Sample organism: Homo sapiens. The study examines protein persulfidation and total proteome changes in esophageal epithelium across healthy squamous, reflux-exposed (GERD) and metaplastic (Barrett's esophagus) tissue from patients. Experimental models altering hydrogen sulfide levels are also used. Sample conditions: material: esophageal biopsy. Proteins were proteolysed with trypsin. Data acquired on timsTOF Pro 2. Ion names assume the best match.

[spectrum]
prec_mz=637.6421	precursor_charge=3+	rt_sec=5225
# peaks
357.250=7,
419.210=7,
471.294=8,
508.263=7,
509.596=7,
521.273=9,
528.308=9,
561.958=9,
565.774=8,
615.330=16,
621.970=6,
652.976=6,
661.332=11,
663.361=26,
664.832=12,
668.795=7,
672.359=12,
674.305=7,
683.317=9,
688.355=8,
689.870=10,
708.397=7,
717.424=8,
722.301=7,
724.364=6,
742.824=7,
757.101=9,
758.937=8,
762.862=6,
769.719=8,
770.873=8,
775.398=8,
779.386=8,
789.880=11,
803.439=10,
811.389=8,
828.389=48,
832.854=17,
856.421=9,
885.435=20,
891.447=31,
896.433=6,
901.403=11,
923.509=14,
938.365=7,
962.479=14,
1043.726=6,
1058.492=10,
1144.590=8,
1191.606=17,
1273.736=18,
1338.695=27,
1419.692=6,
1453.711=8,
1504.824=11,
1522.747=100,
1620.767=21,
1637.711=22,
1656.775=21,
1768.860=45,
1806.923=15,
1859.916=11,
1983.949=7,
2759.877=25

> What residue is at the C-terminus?
That is lysine (K).

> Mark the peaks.
357.250  y3+
471.294  y4+
528.308  y5+
891.447  y8+
1191.606  y11+
1338.695  y12+
770.873  y13++
828.389  y14++
1768.860  y15+
661.332  y12-NH3++
1522.747  y13-H2O+
683.317  b12-H2O++

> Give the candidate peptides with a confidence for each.
AAIDW[Oxidation]FDGKEFSGNPIK (fairly confident, 85%)